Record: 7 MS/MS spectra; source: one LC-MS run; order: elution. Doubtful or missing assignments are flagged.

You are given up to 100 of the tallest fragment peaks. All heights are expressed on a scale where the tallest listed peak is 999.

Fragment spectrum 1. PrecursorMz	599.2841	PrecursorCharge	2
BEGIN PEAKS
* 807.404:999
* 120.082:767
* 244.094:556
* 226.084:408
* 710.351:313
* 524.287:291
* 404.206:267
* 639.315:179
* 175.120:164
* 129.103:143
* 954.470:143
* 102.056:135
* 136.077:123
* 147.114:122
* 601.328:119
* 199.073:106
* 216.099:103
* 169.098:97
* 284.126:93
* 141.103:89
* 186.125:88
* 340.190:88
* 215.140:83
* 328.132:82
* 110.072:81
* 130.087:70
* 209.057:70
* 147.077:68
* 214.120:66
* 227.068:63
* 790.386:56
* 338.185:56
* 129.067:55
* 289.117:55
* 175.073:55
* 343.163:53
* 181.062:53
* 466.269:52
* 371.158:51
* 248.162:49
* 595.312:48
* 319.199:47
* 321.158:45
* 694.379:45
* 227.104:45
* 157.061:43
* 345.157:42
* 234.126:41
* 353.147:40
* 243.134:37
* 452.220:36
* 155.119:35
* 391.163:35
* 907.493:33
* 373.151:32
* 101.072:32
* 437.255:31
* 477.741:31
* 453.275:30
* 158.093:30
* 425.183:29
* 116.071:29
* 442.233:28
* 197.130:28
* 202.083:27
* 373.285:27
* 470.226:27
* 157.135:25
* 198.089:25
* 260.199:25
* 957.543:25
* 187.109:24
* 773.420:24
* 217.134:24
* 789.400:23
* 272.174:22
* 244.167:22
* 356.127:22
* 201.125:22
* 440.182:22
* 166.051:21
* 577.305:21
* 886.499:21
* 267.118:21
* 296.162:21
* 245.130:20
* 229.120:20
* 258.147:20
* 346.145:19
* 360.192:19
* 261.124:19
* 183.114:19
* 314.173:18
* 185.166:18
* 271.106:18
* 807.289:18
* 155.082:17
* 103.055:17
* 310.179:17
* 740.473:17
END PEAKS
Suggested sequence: ENFPADSVYR (confidence 99%)
Modifications: none; Theoretical neutral mass: 1196.5462 Da; Backbone bonds with an ion: 8 of 9; Taxon: Candida albicans; Order taken from the database: E1-N2
Peak annotations:
m/z 807.404: y7
m/z 120.082: immonium F
m/z 244.094: b2
m/z 226.084: b2-18
m/z 710.351: y6
m/z 524.287: y4
m/z 404.206: y7^2+
m/z 639.315: y5
m/z 175.120: y1
m/z 954.470: y8
m/z 102.056: a1
m/z 136.077: immonium Y
m/z 216.099: a2
m/z 169.098: int PA
m/z 284.126: int PAD
m/z 141.103: int PA-28
m/z 227.068: b2-17
m/z 338.185: y2
m/z 371.158: int PADS
m/z 321.158: y2-17
m/z 391.163: b3
m/z 373.151: b3-18
m/z 437.255: y3
m/z 477.741: y8^2+
m/z 158.093: y1-17
m/z 470.226: int PADSV
m/z 187.109: int SV
m/z 217.134: int FP-28
m/z 789.400: y7-18
m/z 245.130: int FP

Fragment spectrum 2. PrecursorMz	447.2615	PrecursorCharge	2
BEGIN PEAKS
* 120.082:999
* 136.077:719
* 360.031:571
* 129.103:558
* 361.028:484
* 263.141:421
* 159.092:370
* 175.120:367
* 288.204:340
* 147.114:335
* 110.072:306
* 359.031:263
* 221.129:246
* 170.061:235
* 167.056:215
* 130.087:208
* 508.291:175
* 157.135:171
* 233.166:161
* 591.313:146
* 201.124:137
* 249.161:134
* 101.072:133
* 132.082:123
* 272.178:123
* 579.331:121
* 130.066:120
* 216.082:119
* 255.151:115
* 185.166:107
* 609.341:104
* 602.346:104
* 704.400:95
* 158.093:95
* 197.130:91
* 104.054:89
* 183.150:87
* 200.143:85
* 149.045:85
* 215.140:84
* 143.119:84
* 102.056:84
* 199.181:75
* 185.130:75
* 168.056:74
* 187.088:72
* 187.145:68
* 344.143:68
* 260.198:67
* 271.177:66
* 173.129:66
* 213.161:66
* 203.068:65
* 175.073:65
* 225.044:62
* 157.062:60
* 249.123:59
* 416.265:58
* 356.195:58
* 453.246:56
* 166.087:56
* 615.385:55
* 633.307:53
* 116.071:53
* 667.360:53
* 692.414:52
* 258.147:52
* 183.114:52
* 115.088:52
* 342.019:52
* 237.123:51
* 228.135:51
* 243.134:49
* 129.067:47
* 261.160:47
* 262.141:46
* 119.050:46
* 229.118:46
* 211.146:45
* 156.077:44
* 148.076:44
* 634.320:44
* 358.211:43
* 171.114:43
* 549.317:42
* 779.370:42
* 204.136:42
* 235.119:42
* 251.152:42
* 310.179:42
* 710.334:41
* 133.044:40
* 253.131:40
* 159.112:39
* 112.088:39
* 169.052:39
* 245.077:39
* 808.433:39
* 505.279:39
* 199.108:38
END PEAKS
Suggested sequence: KAASEFIK (confidence 90%)
Modifications: none; Theoretical neutral mass: 892.5018 Da; Backbone bonds with an ion: 5 of 7; Taxon: Candida albicans; Order taken from the database: K1-A2, E5-F6
Peak annotations:
m/z 120.082: immonium F
m/z 129.103: y1-18
m/z 147.114: y1
m/z 130.087: y1-17
m/z 200.143: b2
m/z 102.056: immonium E
m/z 260.198: y2
m/z 271.177: b3
m/z 183.114: b2-17
m/z 634.320: b6
m/z 358.211: b4

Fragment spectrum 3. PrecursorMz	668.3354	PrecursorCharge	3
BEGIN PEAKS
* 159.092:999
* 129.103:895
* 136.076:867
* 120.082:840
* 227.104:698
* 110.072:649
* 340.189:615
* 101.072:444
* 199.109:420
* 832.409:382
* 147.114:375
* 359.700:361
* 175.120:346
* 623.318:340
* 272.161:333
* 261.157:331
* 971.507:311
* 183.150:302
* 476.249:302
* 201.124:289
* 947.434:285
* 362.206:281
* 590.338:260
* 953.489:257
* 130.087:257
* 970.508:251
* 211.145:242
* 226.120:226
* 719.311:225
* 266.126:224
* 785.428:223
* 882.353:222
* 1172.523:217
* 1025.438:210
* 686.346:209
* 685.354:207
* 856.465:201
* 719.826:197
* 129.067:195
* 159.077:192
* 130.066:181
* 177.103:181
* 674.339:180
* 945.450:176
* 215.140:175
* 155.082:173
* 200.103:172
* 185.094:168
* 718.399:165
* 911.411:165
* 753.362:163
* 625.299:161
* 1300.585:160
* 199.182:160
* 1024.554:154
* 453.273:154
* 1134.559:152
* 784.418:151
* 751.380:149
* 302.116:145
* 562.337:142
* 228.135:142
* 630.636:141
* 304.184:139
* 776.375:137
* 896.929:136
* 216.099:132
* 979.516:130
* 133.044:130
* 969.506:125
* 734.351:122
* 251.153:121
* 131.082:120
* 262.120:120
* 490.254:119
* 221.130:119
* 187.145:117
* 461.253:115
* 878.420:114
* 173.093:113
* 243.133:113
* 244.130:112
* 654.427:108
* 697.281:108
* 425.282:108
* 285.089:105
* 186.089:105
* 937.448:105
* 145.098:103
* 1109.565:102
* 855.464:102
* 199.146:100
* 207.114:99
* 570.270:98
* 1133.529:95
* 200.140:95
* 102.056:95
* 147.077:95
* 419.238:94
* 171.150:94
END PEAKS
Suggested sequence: LPELIHQFNC(cam)QFNTNK (confidence 99%)
Modifications: carbamidomethylation on C10; Theoretical neutral mass: 2001.9731 Da; Backbone bonds with an ion: 13 of 15; Taxon: Candida albicans; Order taken from the database: I5-H6, F8-N9
Peak annotations:
m/z 129.103: y1-18
m/z 120.082: immonium F
m/z 110.072: immonium H
m/z 340.189: b3
m/z 101.072: immonium Q
m/z 832.409: y13^2+
m/z 147.114: y1
m/z 623.318: y5
m/z 261.157: y2
m/z 183.150: a2
m/z 476.249: y4
m/z 362.206: y3
m/z 130.087: y1-17
m/z 211.145: b2
m/z 1172.523: y9
m/z 945.450: y15^2+
m/z 911.411: y7
m/z 1300.585: y10
m/z 453.273: b4
m/z 751.380: y6
m/z 896.929: y14^2+
m/z 133.044: immonium C(cam)
m/z 734.351: y6-17
m/z 131.082: y2^2+
m/z 173.093: y3-17^2+
m/z 244.130: y2-17
m/z 425.282: a4
m/z 102.056: immonium E

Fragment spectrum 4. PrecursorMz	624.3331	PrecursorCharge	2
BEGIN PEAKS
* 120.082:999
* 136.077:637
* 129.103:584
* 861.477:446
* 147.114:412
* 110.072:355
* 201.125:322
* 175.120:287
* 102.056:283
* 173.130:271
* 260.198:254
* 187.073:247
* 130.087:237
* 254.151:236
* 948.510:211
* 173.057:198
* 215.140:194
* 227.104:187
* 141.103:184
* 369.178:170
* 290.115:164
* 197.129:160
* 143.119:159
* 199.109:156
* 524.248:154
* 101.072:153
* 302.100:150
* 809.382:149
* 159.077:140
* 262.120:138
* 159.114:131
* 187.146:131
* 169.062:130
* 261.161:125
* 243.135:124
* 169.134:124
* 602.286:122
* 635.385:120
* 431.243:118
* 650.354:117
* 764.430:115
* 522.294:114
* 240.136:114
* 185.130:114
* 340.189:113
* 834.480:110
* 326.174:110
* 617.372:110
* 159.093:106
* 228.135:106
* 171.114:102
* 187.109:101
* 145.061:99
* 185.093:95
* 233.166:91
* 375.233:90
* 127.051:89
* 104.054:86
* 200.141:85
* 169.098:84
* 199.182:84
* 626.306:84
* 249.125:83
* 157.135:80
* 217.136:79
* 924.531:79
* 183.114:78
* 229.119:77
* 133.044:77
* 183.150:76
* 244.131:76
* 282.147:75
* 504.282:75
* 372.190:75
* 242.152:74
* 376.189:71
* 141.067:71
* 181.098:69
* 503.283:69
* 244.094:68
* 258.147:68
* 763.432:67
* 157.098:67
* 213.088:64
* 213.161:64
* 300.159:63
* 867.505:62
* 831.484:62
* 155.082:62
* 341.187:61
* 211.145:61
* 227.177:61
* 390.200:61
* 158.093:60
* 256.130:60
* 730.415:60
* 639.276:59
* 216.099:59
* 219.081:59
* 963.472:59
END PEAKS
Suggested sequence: EGISPELFDLK (confidence 99%)
Modifications: none; Theoretical neutral mass: 1246.6445 Da; Backbone bonds with an ion: 8 of 10; Taxon: Candida albicans; Order taken from the database: E1-G2, F8-D9
Peak annotations:
m/z 120.082: immonium F
m/z 129.103: y1-18
m/z 861.477: y7
m/z 147.114: y1
m/z 102.056: a1
m/z 260.198: y2
m/z 187.073: b2
m/z 130.087: y1-17
m/z 948.510: y8
m/z 369.178: b4-18
m/z 159.077: a2
m/z 169.062: b2-18
m/z 602.286: int PELFD
m/z 635.385: y5
m/z 431.243: y7^2+
m/z 764.430: y6
m/z 522.294: y4
m/z 240.136: int GIS-18
m/z 340.189: int PEL
m/z 617.372: y5-18
m/z 282.147: b3-18
m/z 504.282: y4-18
m/z 376.189: int LFD
m/z 258.147: int GIS
m/z 300.159: b3

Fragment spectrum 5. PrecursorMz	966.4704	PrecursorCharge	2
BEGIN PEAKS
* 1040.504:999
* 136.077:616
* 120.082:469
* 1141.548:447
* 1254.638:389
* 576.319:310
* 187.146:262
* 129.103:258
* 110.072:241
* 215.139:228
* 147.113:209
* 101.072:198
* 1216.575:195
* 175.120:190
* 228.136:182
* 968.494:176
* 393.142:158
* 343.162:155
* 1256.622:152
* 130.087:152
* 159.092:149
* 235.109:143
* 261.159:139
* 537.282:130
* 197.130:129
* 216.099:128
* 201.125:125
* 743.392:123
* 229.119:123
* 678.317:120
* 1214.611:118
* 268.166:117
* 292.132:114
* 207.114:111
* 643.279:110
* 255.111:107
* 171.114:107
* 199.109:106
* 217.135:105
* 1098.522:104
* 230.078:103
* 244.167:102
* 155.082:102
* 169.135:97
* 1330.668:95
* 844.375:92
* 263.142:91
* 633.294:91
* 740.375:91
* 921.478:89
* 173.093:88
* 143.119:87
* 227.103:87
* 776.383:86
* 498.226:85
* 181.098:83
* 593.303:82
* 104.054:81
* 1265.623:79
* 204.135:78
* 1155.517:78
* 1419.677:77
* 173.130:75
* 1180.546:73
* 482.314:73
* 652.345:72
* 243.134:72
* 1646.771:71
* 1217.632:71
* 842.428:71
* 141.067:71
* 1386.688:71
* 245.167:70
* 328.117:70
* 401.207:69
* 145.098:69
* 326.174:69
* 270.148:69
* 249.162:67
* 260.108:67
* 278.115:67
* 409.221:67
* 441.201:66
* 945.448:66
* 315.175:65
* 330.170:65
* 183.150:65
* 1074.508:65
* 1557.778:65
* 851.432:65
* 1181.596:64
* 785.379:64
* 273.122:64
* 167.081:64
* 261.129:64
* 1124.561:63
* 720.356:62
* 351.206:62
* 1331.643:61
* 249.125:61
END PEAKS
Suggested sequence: ATIDNYLTPVFC(cam)GASFR (confidence 99%)
Modifications: carbamidomethylation on C12; Theoretical neutral mass: 1930.9247 Da; Backbone bonds with an ion: 10 of 16; Taxon: Candida albicans; Order taken from the database: A1-T2, N5-Y6, P9-V10, F11-C12, G13-A14, S15-F16
Peak annotations:
m/z 1040.504: y9
m/z 136.077: immonium Y
m/z 120.082: immonium F
m/z 1141.548: y10
m/z 1254.638: y11
m/z 175.120: y1
m/z 393.142: int DNY
m/z 343.162: int IDN
m/z 537.282: y5
m/z 216.099: int GAS
m/z 678.317: b6
m/z 268.166: b3-18
m/z 155.082: b2-18
m/z 844.375: y7
m/z 173.093: b2
m/z 498.226: b5-17
m/z 1646.771: y14
m/z 1217.632: b11-18
m/z 401.207: b4
m/z 145.098: a2
m/z 409.221: y3
m/z 330.170: int TID

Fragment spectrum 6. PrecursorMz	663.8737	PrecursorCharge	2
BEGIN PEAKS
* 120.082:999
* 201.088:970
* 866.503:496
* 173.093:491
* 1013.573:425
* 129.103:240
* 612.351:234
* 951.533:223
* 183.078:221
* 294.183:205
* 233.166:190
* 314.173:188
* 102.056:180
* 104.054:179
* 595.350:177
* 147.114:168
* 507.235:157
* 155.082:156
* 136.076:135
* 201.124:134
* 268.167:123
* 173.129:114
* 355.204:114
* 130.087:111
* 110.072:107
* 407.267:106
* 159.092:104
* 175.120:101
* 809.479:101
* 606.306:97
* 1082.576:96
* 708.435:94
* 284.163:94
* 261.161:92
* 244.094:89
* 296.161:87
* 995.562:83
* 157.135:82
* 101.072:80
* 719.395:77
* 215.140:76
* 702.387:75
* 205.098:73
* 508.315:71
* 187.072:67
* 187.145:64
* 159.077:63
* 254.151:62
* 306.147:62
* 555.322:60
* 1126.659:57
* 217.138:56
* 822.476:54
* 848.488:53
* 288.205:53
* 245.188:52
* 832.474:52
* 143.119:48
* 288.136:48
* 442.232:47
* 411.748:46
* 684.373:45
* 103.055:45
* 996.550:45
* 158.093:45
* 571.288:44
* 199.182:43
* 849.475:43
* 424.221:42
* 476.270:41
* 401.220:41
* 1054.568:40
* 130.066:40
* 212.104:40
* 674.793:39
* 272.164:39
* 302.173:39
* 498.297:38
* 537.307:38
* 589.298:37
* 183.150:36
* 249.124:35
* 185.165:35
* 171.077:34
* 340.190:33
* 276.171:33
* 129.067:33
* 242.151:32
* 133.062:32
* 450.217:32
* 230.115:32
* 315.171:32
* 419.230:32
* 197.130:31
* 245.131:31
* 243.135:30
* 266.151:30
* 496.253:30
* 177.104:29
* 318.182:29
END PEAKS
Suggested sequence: EAIFGTLSTLFK (confidence 99%)
Modifications: none; Theoretical neutral mass: 1325.7231 Da; Backbone bonds with an ion: 10 of 11; Taxon: Candida albicans; Order taken from the database: E1-A2
Peak annotations:
m/z 120.082: immonium F
m/z 201.088: b2
m/z 866.503: y8
m/z 173.093: a2
m/z 1013.573: y9
m/z 129.103: y1-18
m/z 183.078: b2-18
m/z 294.183: y2
m/z 233.166: int IF-28
m/z 314.173: b3
m/z 102.056: a1
m/z 595.350: y5
m/z 147.114: y1
m/z 201.124: int LS
m/z 173.129: int LS-28
m/z 130.087: y1-17
m/z 407.267: y3
m/z 809.479: y7
m/z 708.435: y6
m/z 284.163: int TLS-18
m/z 261.161: int IF
m/z 296.161: b3-18
m/z 995.562: y9-18
m/z 215.140: int TL
m/z 205.098: int FG
m/z 508.315: y4
m/z 187.145: int TL-28
m/z 159.077: int GT
m/z 254.151: int GTL-18
m/z 306.147: int FGT
m/z 555.322: y10-17^2+
m/z 1126.659: y10
m/z 848.488: y8-18
m/z 288.136: int FGT-18
m/z 996.550: y9-17
m/z 849.475: y8-17
m/z 272.164: int GTL
m/z 302.173: int TLS
m/z 276.171: y2-18
m/z 419.230: int IFGT
m/z 197.130: int TL-18
m/z 177.104: int FG-28
m/z 318.182: int IFG

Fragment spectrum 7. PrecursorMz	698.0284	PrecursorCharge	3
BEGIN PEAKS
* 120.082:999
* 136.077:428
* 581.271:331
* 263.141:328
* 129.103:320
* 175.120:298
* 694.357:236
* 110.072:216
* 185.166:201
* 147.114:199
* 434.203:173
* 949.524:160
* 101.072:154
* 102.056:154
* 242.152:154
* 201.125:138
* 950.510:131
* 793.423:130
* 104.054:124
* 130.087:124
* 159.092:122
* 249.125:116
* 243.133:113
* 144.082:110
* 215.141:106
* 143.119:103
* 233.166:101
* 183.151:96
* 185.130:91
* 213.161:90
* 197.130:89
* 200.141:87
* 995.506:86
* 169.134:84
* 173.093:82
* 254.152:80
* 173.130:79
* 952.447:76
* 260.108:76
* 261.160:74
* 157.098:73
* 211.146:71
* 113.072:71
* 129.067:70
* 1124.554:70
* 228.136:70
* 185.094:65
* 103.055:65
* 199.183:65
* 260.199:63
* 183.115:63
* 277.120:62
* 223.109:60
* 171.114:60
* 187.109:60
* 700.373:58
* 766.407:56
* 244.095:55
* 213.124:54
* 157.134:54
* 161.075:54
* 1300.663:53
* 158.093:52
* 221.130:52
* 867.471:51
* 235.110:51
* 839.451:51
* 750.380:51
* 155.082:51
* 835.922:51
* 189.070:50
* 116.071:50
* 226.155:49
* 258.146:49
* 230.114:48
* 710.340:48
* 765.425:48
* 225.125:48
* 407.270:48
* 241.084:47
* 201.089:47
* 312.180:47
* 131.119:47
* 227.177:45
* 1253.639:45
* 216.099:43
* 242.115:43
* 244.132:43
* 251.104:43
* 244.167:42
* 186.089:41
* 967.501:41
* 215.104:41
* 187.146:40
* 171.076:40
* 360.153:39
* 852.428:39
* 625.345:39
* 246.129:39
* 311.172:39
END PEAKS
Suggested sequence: EFLATMVGYLQQLQSAHR (confidence 55%)
Peak annotations:
m/z 120.082: immonium F
m/z 136.077: immonium Y
m/z 581.271: y5-17
m/z 175.120: y1
m/z 694.357: y6-17
m/z 110.072: immonium H
m/z 101.072: immonium Q
m/z 102.056: a1
m/z 104.054: immonium M
m/z 249.125: a2
m/z 277.120: b2
m/z 700.373: y12^2+
m/z 1300.663: y11
m/z 158.093: y1-17
m/z 839.451: y7
m/z 312.180: y2
m/z 1253.639: b11
m/z 967.501: y8

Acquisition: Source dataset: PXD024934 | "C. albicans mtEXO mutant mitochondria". The biological material was derived from Candida albicans. The study examines how loss of the main mitochondrial RNA-degrading complex (mtEXO) changes the mitochondrial proteome of Candida albicans. Proteins from mitochondria isolated from mutant and control strains were compared by LC-MS/MS. The sample: material: isolated mitochondria; extract: FASP trypsin digest. Peptides were produced with trypsin as the protease. Instrument: LTQ Orbitrap Elite; fragmentation: HCD.